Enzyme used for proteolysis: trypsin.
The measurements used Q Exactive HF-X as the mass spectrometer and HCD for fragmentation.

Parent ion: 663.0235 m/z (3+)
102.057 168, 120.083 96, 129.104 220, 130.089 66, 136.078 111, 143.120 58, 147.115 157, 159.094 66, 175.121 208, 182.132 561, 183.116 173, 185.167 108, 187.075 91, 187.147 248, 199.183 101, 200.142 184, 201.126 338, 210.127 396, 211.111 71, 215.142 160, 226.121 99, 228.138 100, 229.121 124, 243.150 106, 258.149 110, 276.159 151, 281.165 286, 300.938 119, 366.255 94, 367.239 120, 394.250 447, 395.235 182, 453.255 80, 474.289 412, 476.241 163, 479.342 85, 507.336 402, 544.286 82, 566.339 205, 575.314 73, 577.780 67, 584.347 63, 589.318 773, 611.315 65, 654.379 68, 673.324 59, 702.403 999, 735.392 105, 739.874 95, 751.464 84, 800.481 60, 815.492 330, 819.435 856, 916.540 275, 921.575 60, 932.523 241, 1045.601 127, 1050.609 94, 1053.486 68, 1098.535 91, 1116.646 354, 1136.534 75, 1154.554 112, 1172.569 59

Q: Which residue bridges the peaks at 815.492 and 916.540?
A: The gap amounts to 101.048; the matching residue is threonine (T) at residue mass 101.048.

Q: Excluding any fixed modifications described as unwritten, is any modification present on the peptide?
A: None.

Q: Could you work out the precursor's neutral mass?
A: Subtract 1.00728 from the m/z and multiply the result by 3: 1986.049 Da.

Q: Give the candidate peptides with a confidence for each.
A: EVNKIGEDGETLIDWIR
Posterior probability: 0.90
Other contenders: -

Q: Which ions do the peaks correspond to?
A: {"y5": 702.403, "y4": 589.318, "y3": 474.289, "a2": 201.126, "y6": 815.492, "y7": 916.540, "y1": 175.121, "b5-H2O": 566.339, "a1": 102.057, "b2": 229.121, "b11-H2O": 1154.554, "b4-H2O": 453.255, "b2-H2O": 211.111, "b11-H2O 2+": 577.780, "imm(W)": 159.094, "b5": 584.347, "b11": 1172.569}

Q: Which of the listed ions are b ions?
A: b2, b5 and b11.

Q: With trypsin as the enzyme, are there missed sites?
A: The count is 1, after K4.